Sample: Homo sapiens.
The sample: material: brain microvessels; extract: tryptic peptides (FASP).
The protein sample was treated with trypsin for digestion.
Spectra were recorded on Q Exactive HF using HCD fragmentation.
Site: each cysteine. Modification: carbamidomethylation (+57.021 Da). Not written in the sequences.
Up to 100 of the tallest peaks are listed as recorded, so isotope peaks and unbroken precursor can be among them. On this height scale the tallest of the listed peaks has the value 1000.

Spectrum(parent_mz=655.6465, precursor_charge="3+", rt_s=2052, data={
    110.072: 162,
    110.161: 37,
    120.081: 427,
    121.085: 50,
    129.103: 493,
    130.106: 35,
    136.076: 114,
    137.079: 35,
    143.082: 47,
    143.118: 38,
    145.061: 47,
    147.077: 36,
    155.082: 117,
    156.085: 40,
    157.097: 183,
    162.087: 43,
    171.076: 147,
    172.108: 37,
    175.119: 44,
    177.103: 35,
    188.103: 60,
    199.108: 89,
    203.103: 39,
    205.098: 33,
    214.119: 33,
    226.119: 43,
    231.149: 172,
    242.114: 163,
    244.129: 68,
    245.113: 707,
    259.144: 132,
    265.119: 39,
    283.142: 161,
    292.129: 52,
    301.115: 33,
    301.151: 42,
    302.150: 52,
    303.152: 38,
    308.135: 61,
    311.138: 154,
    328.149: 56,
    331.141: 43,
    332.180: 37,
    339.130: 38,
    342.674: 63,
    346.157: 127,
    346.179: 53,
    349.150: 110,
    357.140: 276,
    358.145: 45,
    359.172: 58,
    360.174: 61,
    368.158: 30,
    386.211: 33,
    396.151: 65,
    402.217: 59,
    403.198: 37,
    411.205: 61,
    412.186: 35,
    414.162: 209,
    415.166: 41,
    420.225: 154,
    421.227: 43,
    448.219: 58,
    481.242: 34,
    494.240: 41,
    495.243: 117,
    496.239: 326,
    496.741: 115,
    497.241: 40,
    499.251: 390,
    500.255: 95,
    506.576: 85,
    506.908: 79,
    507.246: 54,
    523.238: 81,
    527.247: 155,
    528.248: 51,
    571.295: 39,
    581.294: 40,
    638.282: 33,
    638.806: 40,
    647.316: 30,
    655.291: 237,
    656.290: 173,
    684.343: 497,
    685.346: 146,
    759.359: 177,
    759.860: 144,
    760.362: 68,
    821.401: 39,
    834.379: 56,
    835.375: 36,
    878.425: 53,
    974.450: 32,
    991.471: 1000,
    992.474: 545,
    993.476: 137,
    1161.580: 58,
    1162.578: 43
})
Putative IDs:
1. GVSGFP[+15.9949]GADGIP[+15.9949]GHP[+15.9949]GQGGPR [0.70]
2. another sequence or form [0.30]
Neutral mass: 1963.918 Da
Marked peaks: 991.47: y10 | 992.47: y10 isotope | 684.34: y7 | 129.10: a2 | 120.08: Imm-F | 496.24: y10++ | 357.14: int P[+15.9949]GAD | 414.16: int P[+15.9949]GADG | 157.10: b2 | 759.36: y16++ | 242.11: int P[+15.9949]GA | 110.07: Imm-H | 283.14: b4-H2O | 527.25: int P[+15.9949]GADGI | 420.23: a5 | 171.08: int P[+15.9949]G | 685.35: y7 isotope | 759.86: y16++ isotope | 993.48: y10 2nd isotope | 155.08: int GP | 496.74: y10++ isotope | 760.36: y16++ 2nd isotope | 244.13: b3 | 342.67: y7++ | 411.21: y8++ | 308.14: int P[+15.9949]GH | 1161.58: y12 | 448.22: b5 | 878.43: y9 | 292.13: int SGF | 528.25: int P[+15.9949]GADGI isotope | 121.09: Imm-F isotope | 145.06: int SG | 143.08: int P[+15.9949]G-CO | 358.15: int P[+15.9949]GAD isotope | 175.12: y1 | 421.23: a5 isotope | 226.12: b3-H2O | 1162.58: y12 isotope | 301.15: b4 | 415.17: int P[+15.9949]GADG isotope | 581.29: y12++ | 638.81: y13++ | 497.24: y10++ 2nd isotope | 821.40: y8 | 571.30: y6 | 130.11: a2 isotope | 177.10: int GF-CO | 386.21: y4 | 301.12: int GADG | 205.10: int GF | 974.45: b11